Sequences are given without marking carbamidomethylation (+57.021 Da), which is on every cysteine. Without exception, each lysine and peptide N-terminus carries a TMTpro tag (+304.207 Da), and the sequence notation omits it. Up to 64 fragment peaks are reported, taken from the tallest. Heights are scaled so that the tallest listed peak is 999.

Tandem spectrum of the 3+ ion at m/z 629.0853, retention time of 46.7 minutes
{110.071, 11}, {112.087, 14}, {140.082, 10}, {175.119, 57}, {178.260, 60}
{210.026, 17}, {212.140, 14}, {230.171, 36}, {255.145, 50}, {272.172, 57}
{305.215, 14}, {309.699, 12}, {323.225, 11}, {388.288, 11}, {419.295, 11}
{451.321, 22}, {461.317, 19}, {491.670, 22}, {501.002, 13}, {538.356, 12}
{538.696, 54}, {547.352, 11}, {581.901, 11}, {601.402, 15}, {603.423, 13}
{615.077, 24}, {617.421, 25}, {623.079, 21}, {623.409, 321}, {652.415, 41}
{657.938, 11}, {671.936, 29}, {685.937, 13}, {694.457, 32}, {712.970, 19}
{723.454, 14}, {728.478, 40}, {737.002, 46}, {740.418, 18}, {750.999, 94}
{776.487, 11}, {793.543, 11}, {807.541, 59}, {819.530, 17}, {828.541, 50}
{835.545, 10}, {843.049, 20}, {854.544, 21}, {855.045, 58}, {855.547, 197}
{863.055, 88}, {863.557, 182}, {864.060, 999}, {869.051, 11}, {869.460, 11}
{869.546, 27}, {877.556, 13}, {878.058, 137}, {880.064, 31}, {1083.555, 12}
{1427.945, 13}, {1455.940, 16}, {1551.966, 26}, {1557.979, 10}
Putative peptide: RVGLKAPGIIPR
Certainty: 0.99
Elemental formula: C74[13C]14H155N21[15N]4O19; Theoretical neutral mass: 1884.2282 Da; Precursor error: +3.1 ppm; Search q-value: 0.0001; Protein: ATP synthase F(1) complex subunit alpha, mitochondrial (Atp5f1a, Q03265); Position in protein: 171-182; Species: Mus musculus; Precursor neutral mass: 1884.234 Da; Order not shown by the fragments: V2-K5, P7-G8
Annotated peaks: R-NH3 immonium at 112.09; y(1) at 175.12; y(2)-NH3 at 255.15; y(2) at 272.17; tag ion at 305.22; b(1) at 461.32; b(5)++ at 581.90; int KAP at 601.40; b(6)++ at 617.42; precursor-H2O+++ at 623.08; precursor-NH3+++ at 623.41; y(6) at 652.42; b(8)-NH3++ at 685.94; b(8)++ at 694.46; y(11)++ at 712.97; y(7) at 723.45; b(9)++ at 751.00; b(10)++ at 807.54

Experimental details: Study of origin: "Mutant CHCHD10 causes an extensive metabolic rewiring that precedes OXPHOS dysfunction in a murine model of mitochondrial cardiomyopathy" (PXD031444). The sample was sourced from Mus musculus. Sample details: material: heart. The proteins had been digested by trypsin. Peptides were fragmented with HCD and the spectra were recorded on Orbitrap Fusion Lumos.